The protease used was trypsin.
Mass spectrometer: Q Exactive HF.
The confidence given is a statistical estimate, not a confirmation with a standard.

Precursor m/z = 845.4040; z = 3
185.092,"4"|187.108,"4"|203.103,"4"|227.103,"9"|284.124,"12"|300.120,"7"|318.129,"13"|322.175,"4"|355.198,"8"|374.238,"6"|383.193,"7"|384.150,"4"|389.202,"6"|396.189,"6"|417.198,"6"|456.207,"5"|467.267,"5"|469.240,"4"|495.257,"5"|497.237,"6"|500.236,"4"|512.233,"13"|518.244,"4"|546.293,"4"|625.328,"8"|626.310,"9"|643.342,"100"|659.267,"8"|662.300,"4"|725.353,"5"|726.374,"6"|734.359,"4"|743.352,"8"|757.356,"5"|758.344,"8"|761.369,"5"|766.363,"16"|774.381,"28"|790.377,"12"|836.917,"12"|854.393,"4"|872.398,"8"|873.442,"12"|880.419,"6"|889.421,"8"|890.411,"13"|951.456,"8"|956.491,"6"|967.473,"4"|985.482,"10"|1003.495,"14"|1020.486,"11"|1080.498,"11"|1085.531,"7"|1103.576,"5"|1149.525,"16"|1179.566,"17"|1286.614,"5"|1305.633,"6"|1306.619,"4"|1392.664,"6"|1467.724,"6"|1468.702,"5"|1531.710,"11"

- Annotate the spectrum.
  374.238 -> y(3)+ +NLK; 546.293 -> y(5)+ +GD; 643.342 -> y(6)+ +P; 322.175 -> y(6)++; 774.381 -> y(7)+ +M; 873.442 -> y(8)+ +V; 1020.486 -> y(9)+ +M(+15.99); 1149.525 -> y(10)+ +E; 1305.633 -> y(12)+ +GV; 1531.710 -> y(14)+ +PE; 766.363 -> y(14)++; 203.103 -> b(2)+ +TT; 318.129 -> b(3)+ +D; 417.198 -> b(4)+ +V; 518.244 -> b(5)+ +T; 662.300 -> b(7)+ +GS; 761.369 -> b(8)+ +V; 890.411 -> b(9)+ +E; 1003.495 -> b(10)+ +L; 1286.614 -> b(13)+ +PEG; 625.328 -> y(6)-H2O+; 626.310 -> y(6)-NH3+; 757.356 -> y(7)-NH3+; 956.491 -> y(9)-CH4SO+; 1085.531 -> y(10)-CH4SO+; 1467.724 -> y(14)-CH4SO+; 734.359 -> y(14)-CH4SO++; 185.092 -> b(2)-H2O+; 300.120 -> b(3)-H2O+; 500.236 -> b(5)-H2O+; 743.352 -> b(8)-H2O+; 872.398 -> b(9)-H2O+; 985.482 -> b(10)-H2O+; 389.202 -> a(4)+; 187.108 -> SV internal; 227.103 -> PE internal; 284.124 -> PEG internal; 383.193 -> PEGV internal; 384.150 -> PGDN internal; 497.237 -> PGDNL internal; 512.233 -> PEGVE internal; 659.267 -> PEGVEM(+15.99) internal

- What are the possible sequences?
  TTDVTGSVELPEGVEM(+15.99)VMPGDNLK - 0.99

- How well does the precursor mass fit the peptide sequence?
  Using the theoretical m/z of 845.4049, one obtains an error of -1.0 ppm.

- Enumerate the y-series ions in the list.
  y3, y5, y6, y7, y8, y9, y10, y12 and y14.

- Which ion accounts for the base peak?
  The identity of the m/z 643.342 peak is y(6)+: the last 6 residues (PGDNLK), charge 1+.